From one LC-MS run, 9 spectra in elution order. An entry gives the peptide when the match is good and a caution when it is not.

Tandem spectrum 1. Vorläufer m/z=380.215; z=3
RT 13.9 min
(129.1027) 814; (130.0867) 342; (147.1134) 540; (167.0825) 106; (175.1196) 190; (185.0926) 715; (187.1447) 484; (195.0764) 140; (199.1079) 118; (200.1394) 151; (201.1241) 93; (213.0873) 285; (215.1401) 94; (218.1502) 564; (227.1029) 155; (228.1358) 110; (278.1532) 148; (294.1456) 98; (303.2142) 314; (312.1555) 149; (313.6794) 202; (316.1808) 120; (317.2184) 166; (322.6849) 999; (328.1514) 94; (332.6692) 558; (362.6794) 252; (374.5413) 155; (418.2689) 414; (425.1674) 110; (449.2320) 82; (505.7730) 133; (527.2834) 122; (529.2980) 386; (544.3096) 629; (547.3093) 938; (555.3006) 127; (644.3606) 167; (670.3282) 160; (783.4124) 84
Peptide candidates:
  KLNIDHDKR (prob. 90%)
Explained intensity: 12%
Annotation: [(175.1196, "y1"), (278.1532, "y4++"), (303.2142, "y2"), (374.5413, "precursor-NH3+++"), (449.2320, "y7++"), (505.7730, "y8++"), (555.3006, "y4"), (670.3282, "y5"), (783.4124, "y6")]
Looks chimeric with: DPETVAK, charge 2, m/z 380.20; its peaks: y1 147.1134, b2 213.0873, y2 218.1502, y3 317.2184, y4 418.2689, y5 547.3093, y6 644.3606

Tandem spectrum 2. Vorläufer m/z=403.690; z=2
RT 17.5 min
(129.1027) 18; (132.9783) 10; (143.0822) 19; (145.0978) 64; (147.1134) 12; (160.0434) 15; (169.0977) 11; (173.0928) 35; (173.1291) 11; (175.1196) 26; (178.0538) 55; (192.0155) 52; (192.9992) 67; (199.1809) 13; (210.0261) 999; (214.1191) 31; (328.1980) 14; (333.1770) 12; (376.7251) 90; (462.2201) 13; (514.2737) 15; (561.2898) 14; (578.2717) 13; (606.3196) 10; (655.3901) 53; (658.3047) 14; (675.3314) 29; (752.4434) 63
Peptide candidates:
  MNVEADK (prob. 90%)
Explained intensity: 6%
Annotation: [(129.1027, "y1-H2O"), (147.1134, "y1"), (333.1770, "y3"), (462.2201, "y4"), (561.2898, "y5"), (658.3047, "y6-NH3"), (675.3314, "y6")]

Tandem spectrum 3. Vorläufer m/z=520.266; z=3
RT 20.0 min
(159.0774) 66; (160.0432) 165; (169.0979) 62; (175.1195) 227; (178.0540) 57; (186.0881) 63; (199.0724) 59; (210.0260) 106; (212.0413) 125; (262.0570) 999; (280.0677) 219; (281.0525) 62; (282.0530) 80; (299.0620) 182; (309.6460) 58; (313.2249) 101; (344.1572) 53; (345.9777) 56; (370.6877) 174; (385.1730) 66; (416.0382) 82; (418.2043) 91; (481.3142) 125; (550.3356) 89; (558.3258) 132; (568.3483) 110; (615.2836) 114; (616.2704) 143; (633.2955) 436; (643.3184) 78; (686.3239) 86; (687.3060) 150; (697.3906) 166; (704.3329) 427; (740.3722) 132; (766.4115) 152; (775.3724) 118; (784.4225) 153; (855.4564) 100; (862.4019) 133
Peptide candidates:
  KLAPASESAANTQDR (prob. 99%)
Explained intensity: 54%
Annotation: [(159.0774, "int(AS)"), (169.0979, "int(AP)"), (175.1195, "y1"), (186.0881, "int(AN)"), (313.2249, "b3"), (344.1572, "y6-NH3++"), (385.1730, "int(PASE)"), (418.2043, "y3"), (481.3142, "b5"), (550.3356, "b6-H2O"), (568.3483, "b6"), (615.2836, "y5-H2O"), (616.2704, "y5-NH3"), (633.2955, "y5"), (686.3239, "y6-H2O"), (687.3060, "y6-NH3"), (697.3906, "b7"), (704.3329, "y6"), (766.4115, "b8-H2O"), (775.3724, "y7"), (784.4225, "b8"), (855.4564, "b9"), (862.4019, "y8")]

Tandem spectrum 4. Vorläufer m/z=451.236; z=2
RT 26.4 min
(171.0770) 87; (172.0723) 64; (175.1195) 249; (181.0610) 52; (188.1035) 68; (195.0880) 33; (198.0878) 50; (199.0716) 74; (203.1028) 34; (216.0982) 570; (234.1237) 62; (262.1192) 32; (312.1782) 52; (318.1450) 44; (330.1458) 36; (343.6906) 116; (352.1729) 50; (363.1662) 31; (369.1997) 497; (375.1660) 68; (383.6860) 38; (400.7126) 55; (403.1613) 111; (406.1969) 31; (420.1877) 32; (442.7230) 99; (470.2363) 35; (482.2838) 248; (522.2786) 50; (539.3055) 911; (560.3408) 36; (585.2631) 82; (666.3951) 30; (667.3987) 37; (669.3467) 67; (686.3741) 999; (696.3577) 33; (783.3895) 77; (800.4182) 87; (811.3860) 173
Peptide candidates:
  TNFGIGHR (prob. 99%)
Explained intensity: 84%
Annotation: [(175.1195, "y1"), (188.1035, "a2"), (195.0880, "int(GH)"), (198.0878, "b2-H2O"), (199.0716, "b2-NH3"), (216.0982, "b2"), (234.1237, "int(NF-CO)"), (262.1192, "int(NF)"), (312.1782, "y2"), (343.6906, "y6++"), (352.1729, "y3-NH3"), (363.1662, "b3"), (369.1997, "y3"), (400.7126, "y7++"), (403.1613, "b4-NH3"), (420.1877, "b4"), (442.7230, "precursor-NH3++"), (482.2838, "y4"), (522.2786, "y5-NH3"), (539.3055, "y5"), (669.3467, "y6-NH3"), (686.3741, "y6"), (783.3895, "y7-NH3"), (800.4182, "y7")]

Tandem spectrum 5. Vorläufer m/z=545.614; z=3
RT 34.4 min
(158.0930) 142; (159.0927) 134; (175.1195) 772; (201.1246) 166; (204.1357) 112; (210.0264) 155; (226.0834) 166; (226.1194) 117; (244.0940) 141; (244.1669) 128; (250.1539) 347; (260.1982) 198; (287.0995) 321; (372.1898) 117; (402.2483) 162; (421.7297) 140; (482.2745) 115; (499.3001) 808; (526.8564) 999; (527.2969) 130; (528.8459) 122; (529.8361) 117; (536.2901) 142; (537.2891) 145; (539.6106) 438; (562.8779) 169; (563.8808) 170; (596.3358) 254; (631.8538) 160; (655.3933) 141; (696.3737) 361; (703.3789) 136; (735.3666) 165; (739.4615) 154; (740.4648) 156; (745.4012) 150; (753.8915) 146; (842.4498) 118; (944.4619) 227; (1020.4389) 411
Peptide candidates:
  QDEAPRPADGVPAGVR (prob. 99%)
Explained intensity: 51%
Annotation: [(158.0930, "y1-NH3"), (175.1195, "y1"), (226.0834, "b2-H2O"), (226.1194, "int(PAG)"), (244.0940, "b2"), (250.1539, "y5++"), (402.2483, "y4"), (482.2745, "y5-NH3"), (499.3001, "y5"), (539.6106, "precursor-H2O+++"), (596.3358, "y12++"), (631.8538, "y13++"), (655.3933, "y7"), (696.3737, "y14++"), (753.8915, "y15++"), (1020.4389, "b10-NH3")]

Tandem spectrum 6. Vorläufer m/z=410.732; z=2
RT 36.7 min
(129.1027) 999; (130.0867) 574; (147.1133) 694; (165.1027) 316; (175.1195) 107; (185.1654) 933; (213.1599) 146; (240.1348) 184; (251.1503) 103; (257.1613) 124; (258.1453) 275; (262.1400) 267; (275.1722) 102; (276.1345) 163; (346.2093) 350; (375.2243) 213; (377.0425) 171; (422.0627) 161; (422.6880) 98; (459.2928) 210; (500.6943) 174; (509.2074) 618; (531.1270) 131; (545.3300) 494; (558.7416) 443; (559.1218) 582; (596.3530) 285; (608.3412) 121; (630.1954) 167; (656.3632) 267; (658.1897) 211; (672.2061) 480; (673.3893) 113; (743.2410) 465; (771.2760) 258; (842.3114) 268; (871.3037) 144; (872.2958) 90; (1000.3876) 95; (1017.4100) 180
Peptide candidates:
  FQAVLDK (prob. 99%)
Explained intensity: 32%
Annotation: [(129.1027, "y1-H2O"), (130.0867, "y1-NH3"), (147.1133, "y1"), (262.1400, "y2"), (276.1345, "b2"), (375.2243, "y3"), (545.3300, "y5"), (656.3632, "y6-NH3"), (673.3893, "y6")]

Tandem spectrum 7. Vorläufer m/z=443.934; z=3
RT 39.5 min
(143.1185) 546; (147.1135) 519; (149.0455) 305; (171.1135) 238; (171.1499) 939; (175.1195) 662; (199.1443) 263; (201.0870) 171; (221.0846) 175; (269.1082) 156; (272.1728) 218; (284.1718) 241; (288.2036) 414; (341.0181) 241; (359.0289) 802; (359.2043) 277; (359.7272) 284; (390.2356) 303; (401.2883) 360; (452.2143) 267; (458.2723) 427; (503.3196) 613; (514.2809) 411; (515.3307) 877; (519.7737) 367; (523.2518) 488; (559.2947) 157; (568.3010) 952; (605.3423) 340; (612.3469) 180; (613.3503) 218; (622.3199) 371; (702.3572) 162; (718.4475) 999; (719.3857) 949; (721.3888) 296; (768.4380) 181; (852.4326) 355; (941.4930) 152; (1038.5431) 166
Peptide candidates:
  DNLIRSKLGSVK (prob. 90%)
Explained intensity: 18%
Annotation: [(147.1135, "y1"), (359.7272, "y7++"), (390.2356, "y4"), (503.3196, "y5"), (612.3469, "b5"), (718.4475, "y7")]

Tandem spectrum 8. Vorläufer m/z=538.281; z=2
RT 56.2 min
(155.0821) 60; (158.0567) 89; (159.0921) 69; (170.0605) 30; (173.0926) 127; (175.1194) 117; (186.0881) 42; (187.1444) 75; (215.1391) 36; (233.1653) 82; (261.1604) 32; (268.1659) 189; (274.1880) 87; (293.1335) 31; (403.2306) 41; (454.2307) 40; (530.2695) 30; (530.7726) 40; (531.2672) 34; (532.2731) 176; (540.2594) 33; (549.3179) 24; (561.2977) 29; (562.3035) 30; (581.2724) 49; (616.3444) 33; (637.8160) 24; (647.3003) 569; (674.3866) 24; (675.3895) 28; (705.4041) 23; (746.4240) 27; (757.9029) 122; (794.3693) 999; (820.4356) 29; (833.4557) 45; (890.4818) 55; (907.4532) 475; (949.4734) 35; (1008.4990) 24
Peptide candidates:
  WGSALTDAVR (prob. 90%)
Explained intensity: 8%
Annotation: [(159.0921, "immonium W"), (175.1194, "y1"), (274.1880, "y2"), (561.2977, "y5"), (674.3866, "y6")]

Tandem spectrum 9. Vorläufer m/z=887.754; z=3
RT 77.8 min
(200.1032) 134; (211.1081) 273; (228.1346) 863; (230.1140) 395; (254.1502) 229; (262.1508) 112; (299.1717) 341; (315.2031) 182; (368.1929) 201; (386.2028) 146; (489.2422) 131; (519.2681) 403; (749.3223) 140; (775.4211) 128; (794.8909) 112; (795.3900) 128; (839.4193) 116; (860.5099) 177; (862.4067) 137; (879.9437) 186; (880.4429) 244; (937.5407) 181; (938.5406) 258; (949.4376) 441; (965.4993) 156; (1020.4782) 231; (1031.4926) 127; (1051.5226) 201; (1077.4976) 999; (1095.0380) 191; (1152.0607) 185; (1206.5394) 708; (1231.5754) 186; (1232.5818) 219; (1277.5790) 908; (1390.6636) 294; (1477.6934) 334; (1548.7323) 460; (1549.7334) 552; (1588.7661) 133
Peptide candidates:
  TGAMNSGDGIAVGWLGHASFKDQEGR (prob. 60%)
Annotation: [(230.1140, "b3"), (489.2422, "y4"), (862.4067, "y7-NH3"), (949.4376, "y8-NH3"), (1020.4782, "y9-NH3"), (1206.5394, "b24-H2O++"), (1231.5754, "y11"), (1232.5818, "y11 M+1")]

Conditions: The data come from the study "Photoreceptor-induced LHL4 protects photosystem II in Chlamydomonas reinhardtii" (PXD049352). Species: Chlamydomonas reinhardtii. Mildly lysed cells crosslinked with DMTMM, thylakoids purified and separated by BN-PAGE; LHL4 bands excised, re-crosslinked, in-gel digested; 180 min LC gradient, Orbitrap Exploris 480, stepped HCD, charge 3-8. Protein digestion was performed with trypsin. The spectra were recorded on Orbitrap Exploris 480.